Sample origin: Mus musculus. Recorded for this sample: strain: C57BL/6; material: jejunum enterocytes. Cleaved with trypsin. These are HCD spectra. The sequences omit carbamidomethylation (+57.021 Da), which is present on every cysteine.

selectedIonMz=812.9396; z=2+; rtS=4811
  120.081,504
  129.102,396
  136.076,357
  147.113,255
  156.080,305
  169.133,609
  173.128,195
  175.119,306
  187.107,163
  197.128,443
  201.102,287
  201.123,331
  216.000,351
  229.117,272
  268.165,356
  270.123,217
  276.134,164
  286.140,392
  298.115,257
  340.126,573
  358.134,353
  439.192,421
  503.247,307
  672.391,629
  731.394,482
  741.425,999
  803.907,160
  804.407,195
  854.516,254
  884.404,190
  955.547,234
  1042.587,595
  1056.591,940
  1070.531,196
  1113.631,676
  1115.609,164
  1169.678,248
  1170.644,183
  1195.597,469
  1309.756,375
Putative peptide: [+42.0106]-WSPVASTLPELVQR
Certainty: 85%
Other candidates: none of these (prob. 15%)
Mods: acetylation on the N-terminus
Molecular formula: C74H117N19O22
Explained intensity: 29%
Bonds covered: 7 of 13
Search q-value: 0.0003
Protein match: Dynactin subunit 2 (Dctn2, Q99KJ8)
Location: 320-333
Species: Mus musculus
Neutral mass: 1623.865 Da
Residues whose order the peaks leave open: W1-S2, P3-V4, P9-Q13
Fragment matches: y6 741.425, y10 1113.631, y9 1042.587, y12 1309.756, internal PVA 268.165, y1 175.119, a1 201.102, b2-H2O 298.115, y7 854.516, y8 955.547